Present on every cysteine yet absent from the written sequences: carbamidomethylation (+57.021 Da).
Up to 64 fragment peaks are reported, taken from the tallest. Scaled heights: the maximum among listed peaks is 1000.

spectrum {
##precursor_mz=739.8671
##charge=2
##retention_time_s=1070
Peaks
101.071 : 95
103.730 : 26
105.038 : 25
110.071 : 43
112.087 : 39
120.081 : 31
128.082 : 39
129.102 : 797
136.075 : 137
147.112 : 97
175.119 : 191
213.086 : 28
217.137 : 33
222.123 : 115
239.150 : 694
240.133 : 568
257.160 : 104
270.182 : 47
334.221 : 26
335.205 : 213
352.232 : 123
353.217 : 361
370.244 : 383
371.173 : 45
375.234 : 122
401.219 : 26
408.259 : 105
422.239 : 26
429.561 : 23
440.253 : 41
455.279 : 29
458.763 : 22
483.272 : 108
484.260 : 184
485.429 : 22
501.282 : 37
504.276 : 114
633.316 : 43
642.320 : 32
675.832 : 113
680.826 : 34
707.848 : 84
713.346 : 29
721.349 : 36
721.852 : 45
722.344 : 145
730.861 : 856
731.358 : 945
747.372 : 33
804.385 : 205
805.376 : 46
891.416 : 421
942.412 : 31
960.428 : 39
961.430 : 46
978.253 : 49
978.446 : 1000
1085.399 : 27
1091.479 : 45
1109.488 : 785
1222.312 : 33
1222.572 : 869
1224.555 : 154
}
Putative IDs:
- QKLMSSGNEESLR 99%
Modifications: none
Chemical formula: C59H103N19O23S
Theoretical neutral mass: 1477.7195 Da
Mass error: +0.1 ppm
Bond coverage: 11 of 12
Species: Homo sapiens
Residues whose order the peaks leave open: S11-L12
Peak identities: 175.119 = y1 +R | 375.234 = y3 +SL | 504.276 = y4 +E | 633.316 = y5 +E | 747.372 = y6 +N | 804.385 = y7 +G | 891.416 = y8 +S | 978.446 = y9 +S | 1109.488 = y10 +M | 1222.572 = y11 +L | 675.832 = y12(2+) +K | 257.160 = b2 +QK | 370.244 = b3 +L | 501.282 = b4 +M | 960.428 = y9-H2O | 961.430 = y9-NH3 | 1091.479 = y10-H2O | 239.150 = b2-H2O | 240.133 = b2-NH3 | 352.232 = b3-H2O | 353.217 = b3-NH3 | 483.272 = b4-H2O | 484.260 = b4-NH3 | 101.071 = a1 | 730.861 = parent-H2O(2+) | 731.358 = parent-NH3(2+) | 112.087 = R-NH3 immonium

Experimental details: The sample derives from Homo sapiens. Protease for the digest: trypsin. The peptide ions were fragmented by HCD.